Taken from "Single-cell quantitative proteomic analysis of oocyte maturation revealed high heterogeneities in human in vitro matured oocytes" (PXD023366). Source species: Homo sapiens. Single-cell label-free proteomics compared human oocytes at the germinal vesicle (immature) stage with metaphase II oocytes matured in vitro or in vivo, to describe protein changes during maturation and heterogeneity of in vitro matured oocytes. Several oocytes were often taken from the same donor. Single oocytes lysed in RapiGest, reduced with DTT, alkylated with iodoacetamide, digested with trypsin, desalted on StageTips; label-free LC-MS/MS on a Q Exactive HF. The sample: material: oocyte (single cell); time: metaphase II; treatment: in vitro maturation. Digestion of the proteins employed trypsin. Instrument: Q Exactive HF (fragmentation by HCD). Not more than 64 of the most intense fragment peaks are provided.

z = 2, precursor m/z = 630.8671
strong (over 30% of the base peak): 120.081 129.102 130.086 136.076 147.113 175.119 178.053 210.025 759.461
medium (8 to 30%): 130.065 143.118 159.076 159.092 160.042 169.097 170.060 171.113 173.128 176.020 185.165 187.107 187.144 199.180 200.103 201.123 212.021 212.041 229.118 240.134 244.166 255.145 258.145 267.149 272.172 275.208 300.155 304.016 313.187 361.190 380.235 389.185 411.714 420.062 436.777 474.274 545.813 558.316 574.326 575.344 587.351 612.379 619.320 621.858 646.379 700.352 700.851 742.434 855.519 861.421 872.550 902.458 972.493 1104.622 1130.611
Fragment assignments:
120.08 immonium F
143.12 a(2)
171.11 b(2)
175.12 y(1)
240.13 b(3)-H2O
255.15 y(2)-NH3
258.15 b(3)
272.17 y(2)
361.19 a(4)
380.24 y(6)++
389.19 b(4)
436.78 y(7)++
545.81 y(9)++
558.32 y(4)-NH3
574.33 y(10)++
575.34 y(4)
621.86 precursor-H2O++
646.38 y(5)
742.43 y(6)-NH3
759.46 y(6)
855.52 y(7)-NH3
872.55 y(7)
1130.61 y(10)-NH3
Rank 1: LGSMILAFRPR, 0.99
Modifications: none
Formula: C57H97N17O13S
Mass error: +1.9 ppm
Intensity explained: 39%
Bonds covered: 9 of 10
From protein: Ganglioside-induced differentiation-associated protein 1 (GDAP1, Q8TB36)
Residues: 344-354
Residues whose order the peaks leave open: F8-R9